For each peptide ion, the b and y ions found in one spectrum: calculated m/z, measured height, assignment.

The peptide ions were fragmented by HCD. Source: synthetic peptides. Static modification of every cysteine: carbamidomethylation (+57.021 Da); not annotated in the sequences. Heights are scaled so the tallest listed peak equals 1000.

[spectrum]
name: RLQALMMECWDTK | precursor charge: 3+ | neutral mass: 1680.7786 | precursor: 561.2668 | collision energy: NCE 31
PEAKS
147.113 | 190 y1
235.148 | 90 b4++
248.160 | 210 y2
270.192 | 20 b2
291.690 | 30 b5++
363.187 | 120 y3
398.251 | 100 b3
469.288 | 650 b4
485.194 | 20 y7++
549.267 | 210 y4
582.372 | 1000 b5
709.297 | 360 y5
713.413 | 800 b6
838.340 | 430 y6
844.453 | 140 b7
969.380 | 420 y7
973.496 | 50 b8
1100.421 | 160 y8

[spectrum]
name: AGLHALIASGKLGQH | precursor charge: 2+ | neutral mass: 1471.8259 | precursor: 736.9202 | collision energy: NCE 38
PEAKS
129.066 | 10 b2
156.077 | 1000 y1
242.150 | 20 b3
284.135 | 40 y2
341.157 | 130 y3
379.209 | 280 b4
450.246 | 400 b5
454.241 | 110 y4
563.330 | 270 b6
566.846 | 10 b12++
582.336 | 30 y5
616.349 | 30 y12++
639.357 | 60 y6
676.414 | 80 b7
726.389 | 80 y7
747.451 | 30 b8
797.426 | 150 y8
910.510 | 110 y9
1023.595 | 110 y10
1094.632 | 80 y11

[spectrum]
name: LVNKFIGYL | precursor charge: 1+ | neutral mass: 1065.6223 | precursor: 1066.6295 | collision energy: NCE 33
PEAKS
213.160 | 290 b2
327.203 | 270 b3
455.298 | 280 b4
465.271 | 20 y4
602.366 | 1000 b5
715.450 | 270 b6
740.434 | 80 y6
772.472 | 80 b7
854.477 | 30 y7
935.535 | 90 b8

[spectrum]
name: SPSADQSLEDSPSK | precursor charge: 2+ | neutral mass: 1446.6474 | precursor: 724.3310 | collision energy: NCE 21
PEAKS
147.113 | 91 y1
185.092 | 455 b2
272.124 | 250 b3
331.198 | 568 y3
343.161 | 318 b4
418.230 | 1000 y4
458.188 | 614 b5
533.257 | 364 y5
553.254 | 91 y10++
586.247 | 386 b6
632.289 | 591 y12++
662.299 | 386 y6
673.279 | 227 b7
680.815 | 750 y13++
775.383 | 341 y7
786.363 | 159 b8
862.415 | 773 y8
915.405 | 250 b9
990.474 | 455 y9
1030.432 | 727 b10
1105.501 | 864 y10
1117.464 | 295 b11
1176.538 | 295 y11
1263.570 | 523 y12
1301.549 | 68 b13

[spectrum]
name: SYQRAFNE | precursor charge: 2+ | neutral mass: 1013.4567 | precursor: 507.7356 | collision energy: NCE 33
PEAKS
148.060 | 300 y1
251.103 | 150 b2
262.103 | 190 y2
268.135 | 50 b4++
379.161 | 40 b3
535.262 | 230 b4
606.299 | 270 b5
636.310 | 230 y5
753.368 | 460 b6
764.369 | 1000 y6
867.411 | 360 b7